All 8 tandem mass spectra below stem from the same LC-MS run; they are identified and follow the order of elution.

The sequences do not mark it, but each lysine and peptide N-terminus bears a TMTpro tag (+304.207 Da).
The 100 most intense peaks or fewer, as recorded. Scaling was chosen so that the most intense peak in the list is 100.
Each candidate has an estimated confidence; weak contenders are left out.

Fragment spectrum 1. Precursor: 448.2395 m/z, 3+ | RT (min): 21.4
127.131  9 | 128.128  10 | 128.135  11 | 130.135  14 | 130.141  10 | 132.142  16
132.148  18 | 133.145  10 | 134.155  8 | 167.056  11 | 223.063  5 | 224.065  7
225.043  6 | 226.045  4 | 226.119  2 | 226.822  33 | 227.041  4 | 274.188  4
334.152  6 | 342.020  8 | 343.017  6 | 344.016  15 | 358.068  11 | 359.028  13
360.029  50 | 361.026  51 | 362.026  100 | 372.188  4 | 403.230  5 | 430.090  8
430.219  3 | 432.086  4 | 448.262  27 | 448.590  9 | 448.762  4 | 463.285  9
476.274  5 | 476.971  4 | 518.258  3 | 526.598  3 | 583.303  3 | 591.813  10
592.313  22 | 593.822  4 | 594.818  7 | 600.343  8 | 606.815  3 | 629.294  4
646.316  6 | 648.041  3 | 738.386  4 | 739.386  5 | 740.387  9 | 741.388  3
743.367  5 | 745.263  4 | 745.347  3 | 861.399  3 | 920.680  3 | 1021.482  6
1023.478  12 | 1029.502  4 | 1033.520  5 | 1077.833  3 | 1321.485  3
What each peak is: 132.148 is tag reporter, 132.142 is tag reporter, 130.135 is tag reporter, 128.135 is tag reporter, 128.128 is tag reporter, 130.141 is tag reporter, 133.145 is tag reporter, 127.131 is tag reporter, 463.285 is b2, 600.343 is b3, 134.155 is tag reporter, 646.316 is y5, 403.230 is y3, 743.367 is y6, 372.188 is y6++, 274.188 is y2, 629.294 is y5-NH3
Shortlist:
* TGHPENEVR (90%)
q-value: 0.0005; Order not fixed by the main ion series: T1-G2, E5-N6, V8-R9

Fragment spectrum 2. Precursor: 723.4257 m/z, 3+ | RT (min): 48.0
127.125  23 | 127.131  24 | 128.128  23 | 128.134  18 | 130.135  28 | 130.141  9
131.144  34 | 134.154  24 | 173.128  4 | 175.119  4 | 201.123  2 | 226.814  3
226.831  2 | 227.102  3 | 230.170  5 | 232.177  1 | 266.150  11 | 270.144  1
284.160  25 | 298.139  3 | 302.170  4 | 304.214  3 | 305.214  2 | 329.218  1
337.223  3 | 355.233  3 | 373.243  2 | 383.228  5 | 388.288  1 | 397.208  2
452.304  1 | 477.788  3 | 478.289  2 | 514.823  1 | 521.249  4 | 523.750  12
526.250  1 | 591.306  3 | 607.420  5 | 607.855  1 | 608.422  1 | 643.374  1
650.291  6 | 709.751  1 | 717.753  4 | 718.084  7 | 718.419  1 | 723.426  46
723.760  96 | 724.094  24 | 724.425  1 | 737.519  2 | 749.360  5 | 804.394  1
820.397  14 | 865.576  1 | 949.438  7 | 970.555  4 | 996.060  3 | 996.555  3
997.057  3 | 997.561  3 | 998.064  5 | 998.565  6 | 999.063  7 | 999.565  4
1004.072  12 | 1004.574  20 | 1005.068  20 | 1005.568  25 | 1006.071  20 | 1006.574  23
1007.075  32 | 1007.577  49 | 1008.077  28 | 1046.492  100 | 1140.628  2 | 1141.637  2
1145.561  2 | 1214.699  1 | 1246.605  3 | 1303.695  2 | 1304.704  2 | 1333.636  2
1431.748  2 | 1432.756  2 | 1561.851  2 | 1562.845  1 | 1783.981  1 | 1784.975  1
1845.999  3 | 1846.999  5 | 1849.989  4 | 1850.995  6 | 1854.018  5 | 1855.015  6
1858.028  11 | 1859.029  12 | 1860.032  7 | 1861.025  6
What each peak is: 723.760 is parent+++ M+1, 723.426 is parent+++, 131.144 is tag reporter, 130.135 is tag reporter, 134.154 is tag reporter, 724.094 is parent+++ M+2, 127.131 is tag reporter, 127.125 is tag reporter, 128.128 is tag reporter, 128.134 is tag reporter, 130.141 is tag reporter, 718.084 is parent-NH3+++ M+1, 607.420 is y2, 175.119 is y1, 717.753 is parent-NH3+++, 477.788 is y5++, 304.214 is y2++, 1432.756 is y9 M+1, 305.214 is whole tag, 1431.748 is y9, 1303.695 is y8, 1141.637 is y7 M+1, 1140.628 is y7, 737.519 is b1, 478.289 is y5++ M+1, 1561.851 is b8, 1304.704 is y8 M+1, 718.419 is parent-NH3+++ M+2, 724.425 is parent+++ M+3, 1214.699 is b5, 607.855 is b5++, 1562.845 is b8 M+1, 608.422 is y2 M+1, 865.576 is b2, 514.823 is b3++, 643.374 is b6++
Shortlist:
* KQYGEAFEKR (90%)
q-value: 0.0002; Order not fixed by the main ion series: G4-E5, F7-E8

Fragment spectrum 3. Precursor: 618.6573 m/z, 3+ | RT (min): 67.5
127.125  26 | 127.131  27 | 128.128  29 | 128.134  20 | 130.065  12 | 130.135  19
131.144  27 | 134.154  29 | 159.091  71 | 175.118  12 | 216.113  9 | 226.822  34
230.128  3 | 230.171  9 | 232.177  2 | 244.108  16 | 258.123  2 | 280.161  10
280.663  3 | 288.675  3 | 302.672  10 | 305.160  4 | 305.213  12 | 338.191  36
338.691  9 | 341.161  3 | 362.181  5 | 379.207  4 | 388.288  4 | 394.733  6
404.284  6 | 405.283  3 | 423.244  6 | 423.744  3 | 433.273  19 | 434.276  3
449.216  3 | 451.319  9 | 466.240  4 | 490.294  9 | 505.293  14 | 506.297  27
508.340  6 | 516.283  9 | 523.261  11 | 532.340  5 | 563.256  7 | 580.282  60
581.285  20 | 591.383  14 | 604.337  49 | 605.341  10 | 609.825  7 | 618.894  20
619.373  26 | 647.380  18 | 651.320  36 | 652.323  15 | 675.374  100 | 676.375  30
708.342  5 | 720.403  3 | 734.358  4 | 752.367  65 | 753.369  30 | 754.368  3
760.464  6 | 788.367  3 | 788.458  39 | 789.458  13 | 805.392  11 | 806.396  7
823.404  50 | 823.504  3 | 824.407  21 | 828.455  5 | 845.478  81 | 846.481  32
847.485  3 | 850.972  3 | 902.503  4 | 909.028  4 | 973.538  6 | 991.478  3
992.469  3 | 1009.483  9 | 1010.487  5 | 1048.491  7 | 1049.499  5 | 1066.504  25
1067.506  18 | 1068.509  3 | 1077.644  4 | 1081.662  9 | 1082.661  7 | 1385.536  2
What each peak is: 675.374 is b4, 845.478 is b6, 159.091 is W immonium, 752.367 is y8, 580.282 is y6, 823.404 is y9, 604.337 is b3, 788.458 is b5, 651.320 is y7, 846.481 is b6 M+1, 676.375 is b4 M+1, 753.369 is y8 M+1, 134.154 is tag reporter, 128.128 is tag reporter, 131.144 is tag reporter, 127.131 is tag reporter, 127.125 is tag reporter, 1066.504 is y11, 824.407 is y9 M+1, 128.134 is tag reporter, 581.285 is y6 M+1, 130.135 is tag reporter, 433.273 is b1, 647.380 is a4, 1067.506 is y11 M+1, 244.108 is internal GW, 652.323 is y7 M+1, 789.458 is b5 M+1, 175.118 is y1, 305.213 is whole tag, 805.392 is y9-H2O, 523.261 is y5, 605.341 is b3 M+1, 490.294 is b2, 1009.483 is y10, 216.113 is internal GW-CO, 563.256 is y6-NH3, 1048.491 is y11-H2O, 806.396 is y9-H2O M+1, 760.464 is a5, 1010.487 is y10 M+1, 828.455 is b6-NH3, 1049.499 is y11-H2O M+1, 362.181 is y3-NH3, 734.358 is y8-H2O, 379.207 is y3, 466.240 is y4, 305.160 is y2-NH3, 434.276 is b1 M+1, 847.485 is b6 M+2, 449.216 is y4-NH3, 230.128 is internal WA-CO, 1068.509 is y11 M+2, 991.478 is y10-H2O, 754.368 is y8 M+2, 258.123 is internal WA
Shortlist:
* QGNALGWATAGGSGFR (99%)
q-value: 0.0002; Order not fixed by the main ion series: G14-F15

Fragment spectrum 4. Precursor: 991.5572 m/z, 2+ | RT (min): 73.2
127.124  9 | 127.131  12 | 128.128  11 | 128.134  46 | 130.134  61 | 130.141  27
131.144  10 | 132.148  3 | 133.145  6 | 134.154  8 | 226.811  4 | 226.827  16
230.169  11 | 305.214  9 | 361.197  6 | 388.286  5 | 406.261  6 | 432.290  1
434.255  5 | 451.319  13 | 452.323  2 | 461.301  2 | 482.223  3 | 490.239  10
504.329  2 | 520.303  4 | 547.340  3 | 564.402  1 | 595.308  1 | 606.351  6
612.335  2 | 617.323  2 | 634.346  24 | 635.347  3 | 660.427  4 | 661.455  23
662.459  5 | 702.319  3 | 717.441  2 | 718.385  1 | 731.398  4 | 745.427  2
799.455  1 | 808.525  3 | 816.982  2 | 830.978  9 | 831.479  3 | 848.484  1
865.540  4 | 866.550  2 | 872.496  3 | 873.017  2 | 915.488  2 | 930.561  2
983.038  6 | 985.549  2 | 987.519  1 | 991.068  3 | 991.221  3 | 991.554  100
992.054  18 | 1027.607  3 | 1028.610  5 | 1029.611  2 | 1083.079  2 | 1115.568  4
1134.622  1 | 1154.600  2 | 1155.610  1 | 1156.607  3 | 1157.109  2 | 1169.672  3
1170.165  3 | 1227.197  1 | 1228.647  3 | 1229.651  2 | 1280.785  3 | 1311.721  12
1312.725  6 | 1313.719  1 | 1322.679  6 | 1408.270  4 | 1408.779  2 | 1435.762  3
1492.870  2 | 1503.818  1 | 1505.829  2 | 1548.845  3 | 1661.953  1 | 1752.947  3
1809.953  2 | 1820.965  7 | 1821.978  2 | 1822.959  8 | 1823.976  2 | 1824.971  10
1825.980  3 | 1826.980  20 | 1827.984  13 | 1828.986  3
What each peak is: 991.554 is parent++, 130.134 is tag reporter, 128.134 is tag reporter, 130.141 is tag reporter, 992.054 is parent++ M+1, 127.131 is tag reporter, 128.128 is tag reporter, 490.239 is y3, 131.144 is tag reporter, 305.214 is whole tag, 127.124 is tag reporter, 134.154 is tag reporter, 361.197 is y2, 983.038 is parent-NH3++, 133.145 is tag reporter, 1322.679 is y8, 406.261 is a1, 434.255 is b1, 660.427 is b3, 1435.762 is y9, 702.319 is y5, 547.340 is b2, 132.148 is tag reporter, 1548.845 is y10, 1280.785 is b6, 1492.870 is b8, 717.441 is b4, 848.484 is b5, 1134.622 is y6, 718.385 is y9++
Shortlist:
* ELLGMKPDEWR (99%)
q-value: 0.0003; Order not fixed by the main ion series: P7-D8, W10-R11

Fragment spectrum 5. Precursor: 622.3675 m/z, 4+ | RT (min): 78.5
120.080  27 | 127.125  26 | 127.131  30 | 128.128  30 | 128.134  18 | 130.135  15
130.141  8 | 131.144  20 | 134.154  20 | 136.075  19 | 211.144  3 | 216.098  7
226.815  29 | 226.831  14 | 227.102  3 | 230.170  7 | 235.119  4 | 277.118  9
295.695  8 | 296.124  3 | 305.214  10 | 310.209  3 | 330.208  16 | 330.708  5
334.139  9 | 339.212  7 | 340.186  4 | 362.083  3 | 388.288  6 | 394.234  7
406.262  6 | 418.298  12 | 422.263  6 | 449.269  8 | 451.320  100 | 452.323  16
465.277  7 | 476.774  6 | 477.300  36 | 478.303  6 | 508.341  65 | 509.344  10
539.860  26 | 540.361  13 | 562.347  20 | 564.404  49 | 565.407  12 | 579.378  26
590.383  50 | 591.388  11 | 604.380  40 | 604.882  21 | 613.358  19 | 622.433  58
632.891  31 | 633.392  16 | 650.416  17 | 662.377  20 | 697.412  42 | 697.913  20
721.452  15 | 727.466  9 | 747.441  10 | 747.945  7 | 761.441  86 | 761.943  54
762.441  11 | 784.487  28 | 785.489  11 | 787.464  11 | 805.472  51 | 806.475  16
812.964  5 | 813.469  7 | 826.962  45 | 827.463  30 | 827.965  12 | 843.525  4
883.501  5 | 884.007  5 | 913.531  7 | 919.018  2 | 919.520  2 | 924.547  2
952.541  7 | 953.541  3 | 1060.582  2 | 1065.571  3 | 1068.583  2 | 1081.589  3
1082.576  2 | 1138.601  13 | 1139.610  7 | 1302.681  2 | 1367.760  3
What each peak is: 451.320 is y1, 761.441 is b8++, 508.341 is y2, 761.943 is b8++ M+1, 826.962 is b9++, 697.412 is b7++, 604.380 is b5++, 632.891 is b6++, 827.463 is b9++ M+1, 128.128 is tag reporter, 127.131 is tag reporter, 579.378 is y3, 539.860 is b4++, 127.125 is tag reporter, 604.882 is b5++ M+1, 697.913 is b7++ M+1, 131.144 is tag reporter, 562.347 is y3-NH3, 134.154 is tag reporter, 128.134 is tag reporter, 650.416 is y4, 633.392 is b6++ M+1, 452.323 is y1 M+1, 721.452 is y5, 130.135 is tag reporter, 540.361 is b4++ M+1, 827.965 is b9++ M+2, 418.298 is b1, 762.441 is b8++ M+2, 509.344 is y2 M+1, 305.214 is whole tag, 130.141 is tag reporter, 883.501 is b10++, 884.007 is b10++ M+1, 919.018 is b11++, 919.520 is b11++ M+1
Shortlist:
* ILDKEGEQMLAAAGK (99%)
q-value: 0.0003; Order not fixed by the main ion series: L2-K4
Probable co-eluting peptide: TAISQFEGYIK/3 at m/z 622.36, with 477.300 is b2, 564.404 is y2, 590.383 is b3, 727.466 is y3, 784.487 is y4, 805.472 is b5, 913.531 is y5, 952.541 is b6, 1081.589 is b7, 1138.601 is b8

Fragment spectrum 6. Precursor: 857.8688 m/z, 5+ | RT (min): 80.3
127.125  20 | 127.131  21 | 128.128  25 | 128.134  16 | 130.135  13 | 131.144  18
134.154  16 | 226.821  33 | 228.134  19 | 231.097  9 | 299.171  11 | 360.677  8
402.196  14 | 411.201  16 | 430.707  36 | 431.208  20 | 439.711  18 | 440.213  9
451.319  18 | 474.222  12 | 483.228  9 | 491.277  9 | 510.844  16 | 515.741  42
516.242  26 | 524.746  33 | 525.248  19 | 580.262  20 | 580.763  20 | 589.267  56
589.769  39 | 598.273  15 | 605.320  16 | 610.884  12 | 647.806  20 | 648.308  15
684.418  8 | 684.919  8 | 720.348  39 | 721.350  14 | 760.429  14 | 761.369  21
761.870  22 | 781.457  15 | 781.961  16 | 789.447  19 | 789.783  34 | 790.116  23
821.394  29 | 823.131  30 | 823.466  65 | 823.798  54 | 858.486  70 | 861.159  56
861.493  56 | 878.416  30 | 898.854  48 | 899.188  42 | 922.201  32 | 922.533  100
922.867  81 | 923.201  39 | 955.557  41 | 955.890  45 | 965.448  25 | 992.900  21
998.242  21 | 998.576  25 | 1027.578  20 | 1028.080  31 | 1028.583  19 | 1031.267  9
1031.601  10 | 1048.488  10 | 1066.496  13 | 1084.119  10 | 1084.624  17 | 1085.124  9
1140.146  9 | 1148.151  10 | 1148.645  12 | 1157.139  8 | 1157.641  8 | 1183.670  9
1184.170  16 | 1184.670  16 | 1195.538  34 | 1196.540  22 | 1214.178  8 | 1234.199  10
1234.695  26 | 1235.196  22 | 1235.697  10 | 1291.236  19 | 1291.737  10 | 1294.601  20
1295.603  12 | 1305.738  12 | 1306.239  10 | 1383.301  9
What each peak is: 922.533 is y19+++ M+1, 922.867 is y19+++ M+2, 823.466 is y16+++ M+1, 823.798 is y16+++ M+2, 923.201 is y19+++ M+3, 720.348 is b4, 789.783 is y15+++ M+1, 1195.538 is b9, 922.201 is y19+++, 1028.080 is y12++ M+1, 823.131 is y16+++, 878.416 is b6, 821.394 is b5, 1234.695 is y16++ M+1, 965.448 is b7, 128.128 is tag reporter, 790.116 is y15+++ M+2, 1196.540 is b9 M+1, 1235.196 is y16++ M+2, 127.131 is tag reporter, 127.125 is tag reporter, 1027.578 is y12++, 1294.601 is b10, 789.447 is y15+++, 1028.583 is y12++ M+2, 451.319 is y1, 131.144 is tag reporter, 1084.624 is y13++ M+1, 1184.170 is y15++ M+1, 781.961 is y8++ M+1, 128.134 is tag reporter, 134.154 is tag reporter, 1184.670 is y15++ M+2, 605.320 is b3, 510.844 is y3++, 781.457 is y8++, 721.350 is b4 M+1, 130.135 is tag reporter, 1066.496 is b8, 1148.645 is y14++ M+1, 1295.603 is b10 M+1, 610.884 is y5++, 299.171 is internal QVA, 1234.199 is y16++, 1048.488 is b8-H2O, 1084.119 is y13++, 1148.151 is y14++, 1235.697 is y16++ M+3, 1085.124 is y13++ M+2, 1183.670 is y15++, 491.277 is b2, 684.418 is y6++, 684.919 is y6++ M+1
Shortlist:
* DANDTGSTEVQVALLTAQINHLQGHFAEHKK (99%)
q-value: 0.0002; Order not fixed by the main ion series: D1-A2, Q11-V12, A13-L15, N20-Q23, G24-H25, A27-E28, H29-K30

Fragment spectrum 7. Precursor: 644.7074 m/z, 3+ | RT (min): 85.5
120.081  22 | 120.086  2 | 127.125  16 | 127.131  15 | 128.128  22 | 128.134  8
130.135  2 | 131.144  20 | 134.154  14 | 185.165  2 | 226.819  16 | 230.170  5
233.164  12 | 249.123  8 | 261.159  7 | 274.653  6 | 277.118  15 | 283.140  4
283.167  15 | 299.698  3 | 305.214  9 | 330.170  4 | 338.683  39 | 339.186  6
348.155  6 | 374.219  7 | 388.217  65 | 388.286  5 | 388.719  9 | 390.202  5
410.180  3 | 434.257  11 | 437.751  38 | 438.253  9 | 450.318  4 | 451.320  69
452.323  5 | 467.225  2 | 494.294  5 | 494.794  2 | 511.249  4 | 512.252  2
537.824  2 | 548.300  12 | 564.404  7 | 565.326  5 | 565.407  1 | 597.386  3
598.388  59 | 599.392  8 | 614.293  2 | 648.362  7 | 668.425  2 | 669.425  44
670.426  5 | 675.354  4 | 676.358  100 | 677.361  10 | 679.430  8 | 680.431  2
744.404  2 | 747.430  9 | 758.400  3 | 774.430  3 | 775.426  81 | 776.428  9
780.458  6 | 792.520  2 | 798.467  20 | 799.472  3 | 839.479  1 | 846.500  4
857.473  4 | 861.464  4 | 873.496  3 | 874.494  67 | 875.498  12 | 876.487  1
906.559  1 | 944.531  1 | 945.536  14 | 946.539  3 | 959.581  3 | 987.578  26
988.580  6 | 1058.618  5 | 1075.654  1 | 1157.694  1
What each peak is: 676.358 is b3, 775.426 is b4, 451.320 is y1, 874.494 is b5, 598.388 is y2, 669.425 is y3, 987.578 is b6, 128.128 is tag reporter, 120.081 is F immonium, 131.144 is tag reporter, 798.467 is y4, 127.125 is tag reporter, 127.131 is tag reporter, 277.118 is internal FE, 134.154 is tag reporter, 945.536 is y5, 875.498 is b5 M+1, 233.164 is internal LF-CO, 548.300 is b2, 434.257 is b1, 677.361 is b3 M+1, 747.430 is a4, 776.428 is b4 M+1, 305.214 is whole tag, 128.134 is tag reporter, 599.392 is y2 M+1, 249.123 is internal FE-CO, 261.159 is internal LF, 648.362 is a3, 780.458 is y4-H2O, 348.155 is internal FEA, 988.580 is b6 M+1, 390.202 is internal LFE, 452.323 is y1 M+1, 670.426 is y3 M+1, 1058.618 is y6, 846.500 is a5, 857.473 is b5-NH3, 758.400 is b4-NH3, 299.698 is y2++, 799.472 is y4 M+1, 946.539 is y5 M+1, 959.581 is a6, 130.135 is tag reporter, 1157.694 is y7
Shortlist:
* ENQVVLFEAFK (99%)
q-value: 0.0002; Order not fixed by the main ion series: none

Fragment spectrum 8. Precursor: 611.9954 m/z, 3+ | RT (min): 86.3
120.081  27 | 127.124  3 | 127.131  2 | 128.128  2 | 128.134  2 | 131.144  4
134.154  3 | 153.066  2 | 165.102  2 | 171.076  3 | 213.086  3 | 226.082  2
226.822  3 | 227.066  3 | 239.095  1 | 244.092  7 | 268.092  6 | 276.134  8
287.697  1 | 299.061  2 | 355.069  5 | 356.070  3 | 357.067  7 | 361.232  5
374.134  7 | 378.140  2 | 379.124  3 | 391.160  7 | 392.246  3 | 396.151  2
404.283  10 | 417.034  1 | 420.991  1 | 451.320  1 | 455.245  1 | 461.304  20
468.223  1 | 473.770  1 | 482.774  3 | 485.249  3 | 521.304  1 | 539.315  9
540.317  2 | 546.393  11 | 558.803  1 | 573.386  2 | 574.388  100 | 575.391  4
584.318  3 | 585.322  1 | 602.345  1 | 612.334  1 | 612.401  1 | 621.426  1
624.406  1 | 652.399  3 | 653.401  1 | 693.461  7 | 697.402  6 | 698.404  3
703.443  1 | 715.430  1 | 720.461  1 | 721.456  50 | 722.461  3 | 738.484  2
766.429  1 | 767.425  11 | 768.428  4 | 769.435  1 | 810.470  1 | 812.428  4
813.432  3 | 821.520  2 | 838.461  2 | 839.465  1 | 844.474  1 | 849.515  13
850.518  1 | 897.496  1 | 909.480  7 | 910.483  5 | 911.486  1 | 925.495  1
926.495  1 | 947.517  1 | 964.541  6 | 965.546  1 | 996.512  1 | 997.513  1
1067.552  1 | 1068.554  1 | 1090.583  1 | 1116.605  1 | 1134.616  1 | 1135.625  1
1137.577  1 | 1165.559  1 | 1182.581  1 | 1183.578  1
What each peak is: 120.081 is F immonium, 767.425 is b4, 539.315 is b2, 909.480 is y7, 697.402 is y5, 910.483 is y7 M+1, 768.428 is b4 M+1, 131.144 is tag reporter, 812.428 is y6, 652.399 is b3, 127.124 is tag reporter, 134.154 is tag reporter, 485.249 is y3, 584.318 is y4, 698.404 is y5 M+1, 392.246 is b1, 813.432 is y6 M+1, 838.461 is b5, 127.131 is tag reporter, 128.128 is tag reporter, 540.317 is b2 M+1, 128.134 is tag reporter, 455.245 is y7++, 585.322 is y4 M+1, 925.495 is b6, 996.512 is y8, 839.465 is b5 M+1, 997.513 is y8 M+1, 521.304 is b2-H2O, 653.401 is b3 M+1, 468.223 is y3-NH3, 624.406 is a3, 911.486 is y7 M+2, 926.495 is b6 M+1, 897.496 is a6, 1182.581 is y10, 1183.578 is y10 M+1, 1068.554 is y9 M+1, 769.435 is b4 M+2, 1067.552 is y9, 810.470 is a5, 1165.559 is y10-NH3, 1137.577 is b8
Shortlist:
* SFLDASPDLVFYR (99%)
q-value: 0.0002; Order not fixed by the main ion series: F11-R13

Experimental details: Proteins were subjected to digestion with trypsin. The experiment used Orbitrap Fusion Lumos as its mass spectrometer.